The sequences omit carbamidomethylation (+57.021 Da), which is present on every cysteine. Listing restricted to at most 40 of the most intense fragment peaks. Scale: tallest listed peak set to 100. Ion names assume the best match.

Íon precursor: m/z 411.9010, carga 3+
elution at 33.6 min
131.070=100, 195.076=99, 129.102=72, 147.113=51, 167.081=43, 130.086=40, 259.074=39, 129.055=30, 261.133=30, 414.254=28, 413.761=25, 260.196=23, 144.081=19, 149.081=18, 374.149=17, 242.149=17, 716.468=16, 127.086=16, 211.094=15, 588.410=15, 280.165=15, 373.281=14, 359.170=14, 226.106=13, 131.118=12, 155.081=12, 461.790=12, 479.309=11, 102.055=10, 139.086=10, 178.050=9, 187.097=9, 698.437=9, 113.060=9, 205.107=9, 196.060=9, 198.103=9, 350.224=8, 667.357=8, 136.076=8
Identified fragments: 102.055 -> a1+; 129.102 -> y1-H2O+; 130.086 -> y1-NH3+; 147.113 -> y1+; 259.074 -> b2-H2O+; 260.196 -> y2+; 350.224 -> y6-NH3++; 373.281 -> y3+; 413.761 -> y7-H2O++; 414.254 -> y7-NH3++; 479.309 -> y8++; 588.410 -> y5+; 716.468 -> y6+
Plausible peptides:
* EM[+15.9949]LQQSKILK [99%]
Matched intensity: 38%; Measured neutral mass: 1232.681 Da; Order taken from the database: E1-M2, L3-Q4, S6-K7

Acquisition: The sample analysed here came from Homo sapiens. The sample: strain: A431; material: cells; extract: streptavidin-enriched probe-labelled cysteine peptides; method: light/heavy isotopic azido-biotin labelling, quantification. Cleavage enzyme: trypsin. Dissociation method: HCD.